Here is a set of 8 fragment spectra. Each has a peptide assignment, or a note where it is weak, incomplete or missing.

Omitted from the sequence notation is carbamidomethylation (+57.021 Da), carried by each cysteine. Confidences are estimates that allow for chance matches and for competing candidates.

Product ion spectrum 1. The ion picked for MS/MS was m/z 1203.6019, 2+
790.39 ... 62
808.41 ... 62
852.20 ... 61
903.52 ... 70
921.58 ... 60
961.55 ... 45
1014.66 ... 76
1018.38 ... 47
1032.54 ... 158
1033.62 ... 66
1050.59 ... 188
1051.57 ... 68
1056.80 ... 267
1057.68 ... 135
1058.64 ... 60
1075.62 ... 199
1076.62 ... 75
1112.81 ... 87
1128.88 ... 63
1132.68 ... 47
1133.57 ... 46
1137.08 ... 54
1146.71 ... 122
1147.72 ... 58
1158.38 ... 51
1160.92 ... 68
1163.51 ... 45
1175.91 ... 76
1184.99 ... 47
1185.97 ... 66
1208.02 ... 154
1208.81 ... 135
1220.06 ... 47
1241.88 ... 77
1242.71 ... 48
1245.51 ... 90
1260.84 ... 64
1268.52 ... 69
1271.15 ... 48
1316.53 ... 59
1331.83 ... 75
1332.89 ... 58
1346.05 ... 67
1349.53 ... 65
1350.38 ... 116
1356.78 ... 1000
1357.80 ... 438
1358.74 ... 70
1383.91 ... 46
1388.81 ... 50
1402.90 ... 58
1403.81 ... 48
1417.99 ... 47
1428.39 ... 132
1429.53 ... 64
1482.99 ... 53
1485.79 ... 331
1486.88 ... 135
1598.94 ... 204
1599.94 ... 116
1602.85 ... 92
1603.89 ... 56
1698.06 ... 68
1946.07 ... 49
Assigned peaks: y(8) at 961.55, y(10) at 1075.62, y(11) at 1146.71, y(13) at 1356.78, y(14) at 1485.79, y(15) at 1598.94, y(16) at 1698.06, b(8) at 808.41, b(9) at 921.58, b(10) at 1050.59, b(12) at 1260.84, b(13) at 1331.83, b(14) at 1388.81, b(20) at 1946.07, b(8)-H2O at 790.39, b(9)-H2O at 903.52, b(10)-H2O at 1032.54, b(10) isotope at 1051.57, y(10) isotope at 1076.62, b(13) isotope at 1332.89, y(13) isotope at 1357.80, y(14) isotope at 1486.88, y(15) isotope at 1599.94
Best match: TAASSYQVLEPLAGGGCALVQWK (very likely)

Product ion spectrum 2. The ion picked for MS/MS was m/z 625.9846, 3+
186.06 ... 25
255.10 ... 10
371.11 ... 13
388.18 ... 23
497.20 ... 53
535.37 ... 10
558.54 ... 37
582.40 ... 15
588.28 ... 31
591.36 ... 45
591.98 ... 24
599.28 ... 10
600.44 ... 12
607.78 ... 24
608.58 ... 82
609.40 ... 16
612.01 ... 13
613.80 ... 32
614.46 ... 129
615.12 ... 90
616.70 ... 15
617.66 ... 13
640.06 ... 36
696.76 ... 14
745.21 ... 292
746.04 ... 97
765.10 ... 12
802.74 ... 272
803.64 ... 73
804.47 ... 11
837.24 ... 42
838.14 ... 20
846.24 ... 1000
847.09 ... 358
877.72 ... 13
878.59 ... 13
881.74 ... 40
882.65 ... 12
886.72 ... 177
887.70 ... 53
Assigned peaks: y(10)(2+) at 640.06, y(12)(2+) at 745.21, y(12)(3+) at 497.20, y(13)(2+) at 802.74, y(14)(2+) at 846.24, y(15)(2+) at 881.74, y(15)(3+) at 588.28, b(2) at 186.06, b(4) at 388.18
Best match: NASDPLGFLQFFNLHR (very likely)

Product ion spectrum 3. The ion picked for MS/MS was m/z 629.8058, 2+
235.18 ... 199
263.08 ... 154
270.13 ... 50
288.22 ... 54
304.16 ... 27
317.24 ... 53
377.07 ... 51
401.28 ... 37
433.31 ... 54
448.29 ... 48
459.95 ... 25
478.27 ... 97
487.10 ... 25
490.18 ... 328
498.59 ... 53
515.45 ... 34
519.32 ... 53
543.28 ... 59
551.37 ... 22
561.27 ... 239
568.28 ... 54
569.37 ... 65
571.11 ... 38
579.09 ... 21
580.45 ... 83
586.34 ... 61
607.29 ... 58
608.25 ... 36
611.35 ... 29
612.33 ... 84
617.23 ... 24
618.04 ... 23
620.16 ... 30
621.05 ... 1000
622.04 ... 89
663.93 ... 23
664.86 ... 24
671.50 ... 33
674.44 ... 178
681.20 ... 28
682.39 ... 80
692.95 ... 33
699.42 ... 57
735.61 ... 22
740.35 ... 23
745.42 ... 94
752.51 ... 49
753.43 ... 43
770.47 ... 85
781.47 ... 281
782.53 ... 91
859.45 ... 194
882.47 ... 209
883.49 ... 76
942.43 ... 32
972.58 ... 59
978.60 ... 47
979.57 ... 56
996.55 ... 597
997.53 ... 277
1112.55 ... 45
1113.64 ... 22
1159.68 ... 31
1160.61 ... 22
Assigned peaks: y(3) at 317.24, y(4) at 448.29, y(5) at 519.32, y(7) at 781.47, y(8) at 882.47, y(9) at 996.55, y(10) at 1159.68, y(10)(2+) at 580.45, b(2) at 263.08, b(4) at 478.27, b(6) at 740.35, b(8) at 942.43, b(10) at 1112.55, y(6)-NH3 at 617.23, y(9)-H2O at 978.60, y(9)-NH3 at 979.57, b(5)-H2O at 607.29, a(2) at 235.18, precursor-H2O(2+) at 621.05, y(7) isotope at 782.53, y(8) isotope at 883.49, y(9) isotope at 997.53, b(10) isotope at 1113.64, y(10) isotope at 1160.61
Best match: VYNTFDAMGLK (near certain)

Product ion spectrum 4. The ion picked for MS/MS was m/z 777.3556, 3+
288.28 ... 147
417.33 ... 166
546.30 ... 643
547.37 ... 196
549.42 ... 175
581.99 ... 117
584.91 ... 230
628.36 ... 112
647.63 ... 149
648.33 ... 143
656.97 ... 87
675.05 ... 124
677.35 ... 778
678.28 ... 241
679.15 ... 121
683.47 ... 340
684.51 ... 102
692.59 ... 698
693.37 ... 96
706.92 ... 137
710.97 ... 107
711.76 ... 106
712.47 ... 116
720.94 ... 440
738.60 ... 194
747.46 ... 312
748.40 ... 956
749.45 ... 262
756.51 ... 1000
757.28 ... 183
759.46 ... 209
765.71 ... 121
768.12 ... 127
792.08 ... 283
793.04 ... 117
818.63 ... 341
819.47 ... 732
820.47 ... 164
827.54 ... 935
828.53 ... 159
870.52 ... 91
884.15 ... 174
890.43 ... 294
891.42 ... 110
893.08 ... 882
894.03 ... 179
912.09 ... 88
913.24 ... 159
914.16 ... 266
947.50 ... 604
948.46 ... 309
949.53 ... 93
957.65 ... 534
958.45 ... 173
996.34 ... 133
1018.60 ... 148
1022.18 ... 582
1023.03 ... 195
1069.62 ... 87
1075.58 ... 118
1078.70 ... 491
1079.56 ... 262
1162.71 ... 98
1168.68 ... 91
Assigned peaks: y(2) at 288.28, y(3) at 417.33, y(4) at 546.30, y(5) at 677.35, y(6) at 748.40, y(7) at 819.47, y(8) at 890.43, y(9) at 947.50, y(10) at 1018.60, y(11) at 1075.58, y(12) at 1162.71, y(12)(2+) at 581.99, b(9)(2+) at 549.42, b(10) at 1168.68, b(10)(2+) at 584.91, b(11)(2+) at 628.36, b(12)(2+) at 656.97, b(13)(2+) at 692.59, b(14)(2+) at 720.94, b(15)(2+) at 756.51, b(16)(2+) at 792.08, b(17)(2+) at 827.54, b(18)(2+) at 893.08, b(19)(2+) at 957.65, b(21)(2+) at 1078.70, b(13)-H2O(2+) at 683.47, b(15)-H2O(2+) at 747.46, b(17)-H2O(2+) at 818.63, y(20)(2+) or b(20)(2+) at 1022.18, y(5) isotope at 678.28, y(6) isotope at 749.45, y(7) isotope at 820.47, y(8) isotope at 891.42, y(9) isotope at 948.46
Best match: RMCVSTYQAASGAGAAAMEELR (near certain)

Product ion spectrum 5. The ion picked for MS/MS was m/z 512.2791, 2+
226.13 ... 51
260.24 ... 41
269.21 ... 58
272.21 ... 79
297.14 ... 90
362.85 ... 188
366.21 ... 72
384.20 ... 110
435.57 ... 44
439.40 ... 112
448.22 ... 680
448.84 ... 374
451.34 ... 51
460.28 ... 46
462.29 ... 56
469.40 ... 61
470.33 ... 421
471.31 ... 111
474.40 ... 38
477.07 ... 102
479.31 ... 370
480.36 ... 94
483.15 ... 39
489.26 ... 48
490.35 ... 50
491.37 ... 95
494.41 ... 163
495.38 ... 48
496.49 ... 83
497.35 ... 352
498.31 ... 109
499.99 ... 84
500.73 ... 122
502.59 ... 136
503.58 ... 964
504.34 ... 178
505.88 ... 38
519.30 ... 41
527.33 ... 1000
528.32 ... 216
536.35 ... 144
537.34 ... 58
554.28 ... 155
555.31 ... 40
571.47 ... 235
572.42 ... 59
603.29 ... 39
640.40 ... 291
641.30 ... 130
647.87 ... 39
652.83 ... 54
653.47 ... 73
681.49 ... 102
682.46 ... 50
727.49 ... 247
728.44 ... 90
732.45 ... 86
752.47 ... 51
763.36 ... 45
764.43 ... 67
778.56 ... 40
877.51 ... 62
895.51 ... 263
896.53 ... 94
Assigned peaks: y(2) at 272.21, y(4) at 470.33, y(5) at 527.33, y(6) at 640.40, y(7) at 727.49, y(9) at 895.51, y(9)(2+) at 448.22, y(10)(2+) at 477.07, b(3) at 226.13, b(4) at 297.14, b(5) at 384.20, b(6) at 497.35, b(7) at 554.28, b(9) at 752.47, y(9)-H2O at 877.51, b(5)-H2O at 366.21, b(6)-H2O at 479.31, b(7)-H2O at 536.35, a(4) at 269.21, precursor-H2O(2+) at 503.58, y(4) isotope at 471.31, b(6)-H2O isotope at 480.36, b(6) isotope at 498.31, y(5) isotope at 528.32, b(7)-H2O isotope at 537.34, b(7) isotope at 555.31, y(6) isotope at 641.30, y(7) isotope at 728.44, y(9) isotope at 896.53
Best match: AGPASIGPTPR (near certain)

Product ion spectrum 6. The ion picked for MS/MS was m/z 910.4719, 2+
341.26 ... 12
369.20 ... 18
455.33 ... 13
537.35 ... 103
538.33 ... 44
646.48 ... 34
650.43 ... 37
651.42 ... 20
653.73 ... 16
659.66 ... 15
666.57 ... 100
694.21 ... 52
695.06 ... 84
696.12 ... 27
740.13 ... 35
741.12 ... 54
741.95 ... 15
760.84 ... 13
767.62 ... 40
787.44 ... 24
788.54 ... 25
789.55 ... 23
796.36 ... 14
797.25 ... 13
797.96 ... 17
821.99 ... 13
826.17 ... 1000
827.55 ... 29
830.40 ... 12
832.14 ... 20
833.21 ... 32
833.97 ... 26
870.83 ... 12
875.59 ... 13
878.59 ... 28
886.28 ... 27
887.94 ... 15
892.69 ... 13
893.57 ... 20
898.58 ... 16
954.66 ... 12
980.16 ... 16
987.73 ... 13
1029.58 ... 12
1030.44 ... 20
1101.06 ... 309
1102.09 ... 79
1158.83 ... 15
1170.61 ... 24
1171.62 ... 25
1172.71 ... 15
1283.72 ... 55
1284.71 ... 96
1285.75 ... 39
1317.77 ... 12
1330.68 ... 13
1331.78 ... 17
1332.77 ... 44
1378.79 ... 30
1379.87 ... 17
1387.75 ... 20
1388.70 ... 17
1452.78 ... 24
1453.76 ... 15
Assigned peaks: y(5) at 537.35, y(6) at 650.43, y(7) at 787.44, b(12) at 1170.61, b(13) at 1283.72, b(10)-H2O at 886.28, y(5) isotope at 538.33, y(6) isotope at 651.42
Best match: SAAAAAGYQLEHIPAPPR (very likely)

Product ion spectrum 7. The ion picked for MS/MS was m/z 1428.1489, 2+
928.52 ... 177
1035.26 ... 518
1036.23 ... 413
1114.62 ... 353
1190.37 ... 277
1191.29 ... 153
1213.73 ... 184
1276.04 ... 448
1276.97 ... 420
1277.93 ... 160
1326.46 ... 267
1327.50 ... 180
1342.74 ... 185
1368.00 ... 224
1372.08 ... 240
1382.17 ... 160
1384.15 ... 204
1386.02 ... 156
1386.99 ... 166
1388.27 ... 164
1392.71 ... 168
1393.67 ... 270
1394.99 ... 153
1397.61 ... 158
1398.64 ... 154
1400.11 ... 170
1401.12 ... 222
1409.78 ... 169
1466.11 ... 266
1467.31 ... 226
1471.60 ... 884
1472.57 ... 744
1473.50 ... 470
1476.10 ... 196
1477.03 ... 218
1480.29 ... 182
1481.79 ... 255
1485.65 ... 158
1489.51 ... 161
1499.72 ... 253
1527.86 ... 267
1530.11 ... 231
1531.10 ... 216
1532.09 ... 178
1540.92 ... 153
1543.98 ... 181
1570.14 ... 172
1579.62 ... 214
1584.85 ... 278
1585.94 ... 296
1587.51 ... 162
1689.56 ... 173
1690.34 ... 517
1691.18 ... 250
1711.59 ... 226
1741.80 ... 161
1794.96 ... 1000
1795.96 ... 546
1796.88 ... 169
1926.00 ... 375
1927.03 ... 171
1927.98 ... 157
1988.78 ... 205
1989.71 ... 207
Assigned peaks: y(8) at 928.52, y(9) at 1114.62, y(10) at 1213.73, y(11) at 1342.74, y(14) at 1527.86, y(15) at 1584.85, y(17) at 1794.96, y(18) at 1926.00, y(25)(2+) at 1326.46, b(18) at 1741.80, y(15) isotope at 1585.94, y(17) isotope at 1795.96, y(18) isotope at 1927.03
Best match: GFYYGGEGVMPLGGGAEVWSGFQQSFK (very likely)

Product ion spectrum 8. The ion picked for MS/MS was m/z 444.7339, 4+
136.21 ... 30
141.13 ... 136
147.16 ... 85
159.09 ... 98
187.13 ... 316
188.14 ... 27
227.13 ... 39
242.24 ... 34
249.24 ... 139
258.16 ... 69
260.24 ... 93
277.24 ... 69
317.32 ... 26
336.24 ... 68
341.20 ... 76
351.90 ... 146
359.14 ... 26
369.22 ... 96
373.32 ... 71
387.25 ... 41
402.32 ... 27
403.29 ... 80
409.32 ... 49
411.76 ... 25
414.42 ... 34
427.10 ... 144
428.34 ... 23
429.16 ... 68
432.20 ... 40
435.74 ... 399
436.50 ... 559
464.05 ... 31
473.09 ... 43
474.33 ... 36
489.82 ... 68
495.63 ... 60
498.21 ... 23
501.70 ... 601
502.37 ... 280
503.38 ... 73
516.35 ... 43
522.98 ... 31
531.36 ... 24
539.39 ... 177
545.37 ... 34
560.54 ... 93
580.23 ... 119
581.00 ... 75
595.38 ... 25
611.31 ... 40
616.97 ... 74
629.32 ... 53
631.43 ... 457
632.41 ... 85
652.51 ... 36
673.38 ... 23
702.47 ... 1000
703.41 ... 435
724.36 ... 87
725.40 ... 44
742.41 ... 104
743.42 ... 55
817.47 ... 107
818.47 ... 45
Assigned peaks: y(4) at 516.35, y(7)(2+) at 436.50, y(11)(2+) at 702.47, b(3) at 260.24, b(4) at 373.32, b(4)(2+) at 187.13, b(5) at 502.37, b(5) isotope at 503.38
Best match: GAMLEQHHKEVDIIR (toss-up); else RMVLEYHNTERSLK (long shot)
Another sequence also explains some of the peaks.

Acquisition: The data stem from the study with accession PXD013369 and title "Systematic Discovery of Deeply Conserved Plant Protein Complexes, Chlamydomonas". Source organism: Chlamydomonas reinhardtii. Co-fractionation mass spectrometry (CF-MS) of Chlamydomonas reinhardtii native protein extracts, used to find conserved plant protein complexes. Whole-organism extract of strain UTEX 90 was separated by size exclusion and by ion exchange chromatography. An attempted nuclear extract of the cell-wall-less strain UTEX 2337 was separated by size exclusion. Each fraction was analysed by LC-MS/MS. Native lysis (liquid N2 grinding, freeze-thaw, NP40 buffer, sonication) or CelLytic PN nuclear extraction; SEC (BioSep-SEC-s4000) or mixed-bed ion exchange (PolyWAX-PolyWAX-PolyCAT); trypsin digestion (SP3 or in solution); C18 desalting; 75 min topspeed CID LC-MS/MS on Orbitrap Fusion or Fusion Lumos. Sample conditions: run type: fraction series; strain: UTEX 2337 (cell wall-less); material: whole cells; extract: nuclear extract (CelLytic PN kit); method: size exclusion fractionation (BioSep-SEC-s4000), Orbitrap Fusion; fraction: 34. Protease: trypsin. Expect fragment mass errors of up to 0.5 m/z.